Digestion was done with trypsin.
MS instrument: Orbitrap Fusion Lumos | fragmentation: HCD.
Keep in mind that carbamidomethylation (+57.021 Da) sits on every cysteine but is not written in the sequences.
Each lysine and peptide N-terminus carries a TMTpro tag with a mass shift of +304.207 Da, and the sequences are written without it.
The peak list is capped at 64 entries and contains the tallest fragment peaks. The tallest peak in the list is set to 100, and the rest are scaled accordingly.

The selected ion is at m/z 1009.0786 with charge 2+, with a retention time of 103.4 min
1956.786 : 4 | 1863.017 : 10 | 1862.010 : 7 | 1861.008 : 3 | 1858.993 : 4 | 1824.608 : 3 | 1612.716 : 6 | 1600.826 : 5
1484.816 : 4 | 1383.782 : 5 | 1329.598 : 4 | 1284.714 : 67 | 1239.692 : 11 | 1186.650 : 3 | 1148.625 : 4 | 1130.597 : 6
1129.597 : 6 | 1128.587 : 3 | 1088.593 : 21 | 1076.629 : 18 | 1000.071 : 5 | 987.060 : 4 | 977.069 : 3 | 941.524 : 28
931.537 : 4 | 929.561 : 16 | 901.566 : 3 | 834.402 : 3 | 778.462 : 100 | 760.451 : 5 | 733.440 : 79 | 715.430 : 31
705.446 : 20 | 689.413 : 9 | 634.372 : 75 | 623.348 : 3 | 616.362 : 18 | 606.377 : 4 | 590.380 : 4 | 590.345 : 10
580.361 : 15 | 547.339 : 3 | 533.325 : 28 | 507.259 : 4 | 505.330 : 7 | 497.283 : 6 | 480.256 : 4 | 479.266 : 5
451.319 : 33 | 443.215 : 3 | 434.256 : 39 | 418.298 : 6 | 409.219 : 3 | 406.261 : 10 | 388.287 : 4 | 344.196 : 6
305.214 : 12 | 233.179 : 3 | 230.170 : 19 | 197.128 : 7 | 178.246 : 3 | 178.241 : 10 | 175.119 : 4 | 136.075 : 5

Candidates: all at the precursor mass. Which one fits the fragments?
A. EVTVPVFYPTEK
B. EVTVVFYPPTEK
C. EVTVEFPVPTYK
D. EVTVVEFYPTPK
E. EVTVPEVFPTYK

It's A: EVTVPVFYPTEK.

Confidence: 0.99
Labelled peaks: 136.075: Imm-Y, 197.128: int VP, 305.214: cleaved tag, 344.196: int PVF, 406.261: a(1), 434.256: b(1), 451.319: y(1), 505.330: a(2), 507.259: int PVFY, 533.325: b(2), 580.361: y(2), 606.377: a(3), 616.362: b(3)-H2O, 634.372: b(3), 705.446: a(4), 715.430: b(4)-H2O, 733.440: b(4), 760.451: y(4)-H2O, 778.462: y(4), 901.566: a(6), 929.561: b(6), 941.524: y(5), 1000.071: precursor-H2O²⁺, 1076.629: b(7), 1088.593: y(6), 1239.692: b(8), 1284.714: y(8), 1383.782: y(9)